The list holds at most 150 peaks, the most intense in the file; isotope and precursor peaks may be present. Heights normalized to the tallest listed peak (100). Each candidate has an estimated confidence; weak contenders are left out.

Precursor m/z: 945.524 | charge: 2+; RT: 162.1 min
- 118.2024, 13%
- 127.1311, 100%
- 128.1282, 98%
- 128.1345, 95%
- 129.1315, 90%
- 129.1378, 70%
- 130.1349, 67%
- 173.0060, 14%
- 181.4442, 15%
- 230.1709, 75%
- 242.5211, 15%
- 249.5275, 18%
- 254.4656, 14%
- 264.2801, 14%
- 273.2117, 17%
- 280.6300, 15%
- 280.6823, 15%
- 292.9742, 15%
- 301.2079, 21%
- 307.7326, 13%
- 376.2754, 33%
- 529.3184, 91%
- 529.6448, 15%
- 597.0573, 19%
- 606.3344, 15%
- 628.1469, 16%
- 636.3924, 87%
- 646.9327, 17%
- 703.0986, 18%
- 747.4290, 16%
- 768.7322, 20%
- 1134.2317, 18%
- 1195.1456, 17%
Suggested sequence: (tmt)-AIDINPDSAQPYK(tmt) - very likely
Mods: a TMT 6/10/11-plex tag on the N-terminus and a TMT 6/10/11-plex tag on K13 | Formula: C79[13C]8H138N18[15N]2O26 | Theoretical neutral mass: 1889.0300 Da | Share of listed intensity explained: 73% | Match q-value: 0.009 | Order not fixed by the main ion series: I2-D3, I4-Q10, P11-Y12
What each peak is:
reporter ion	127.1311
reporter ion	128.1282
reporter ion	128.1345
reporter ion	129.1315
reporter ion	129.1378
reporter ion	130.1349
cleaved tag	230.1709
a1	273.2117
b1	301.2079
y1	376.2754
b3	529.3184
y3	636.3924
y4-NH3	747.4290

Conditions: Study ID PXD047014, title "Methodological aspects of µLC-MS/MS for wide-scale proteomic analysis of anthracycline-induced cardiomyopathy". Material from Oryctolagus cuniculus was analysed. Sample conditions: strain: New Zealand White; material: left ventricular myocardium; tmt channels: daunorubicin-treated and saline control, 3 animals each. Protein cleavage by trypsin. Run on Q Exactive, fragmented with HCD.